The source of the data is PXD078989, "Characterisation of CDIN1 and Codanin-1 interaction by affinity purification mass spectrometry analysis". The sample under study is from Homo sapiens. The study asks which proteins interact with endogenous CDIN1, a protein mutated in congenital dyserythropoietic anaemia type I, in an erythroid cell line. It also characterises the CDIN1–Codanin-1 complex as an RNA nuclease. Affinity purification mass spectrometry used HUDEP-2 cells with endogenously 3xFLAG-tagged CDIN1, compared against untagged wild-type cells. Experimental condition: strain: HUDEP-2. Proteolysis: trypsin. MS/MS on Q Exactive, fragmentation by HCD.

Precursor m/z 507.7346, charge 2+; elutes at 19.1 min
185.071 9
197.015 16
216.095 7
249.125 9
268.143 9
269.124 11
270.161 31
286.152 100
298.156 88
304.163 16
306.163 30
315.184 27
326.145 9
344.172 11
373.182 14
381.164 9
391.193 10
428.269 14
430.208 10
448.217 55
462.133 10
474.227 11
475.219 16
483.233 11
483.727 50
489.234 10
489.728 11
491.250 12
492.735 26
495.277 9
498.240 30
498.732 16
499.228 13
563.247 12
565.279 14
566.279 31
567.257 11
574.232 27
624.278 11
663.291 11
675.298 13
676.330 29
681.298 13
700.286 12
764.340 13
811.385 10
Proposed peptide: WKIDGSER with an aluminium ion in place of three protons (+23.958 Da); the site is not settled 0.90
Neutral mass: 1013.455 Da
Matched peaks:
304.163 y2
391.193 y3
448.217 y4
700.286 y6
315.184 b2
428.269 b3
567.257 b4
624.278 b5
286.152 y2-H2O
373.182 y3-H2O
430.208 y4-H2O
216.095 y4-NH3^2
298.156 b2-NH3
498.732 precursor-H2O^2
499.228 precursor-NH3^2
197.015 int(D[Cation:Al]G)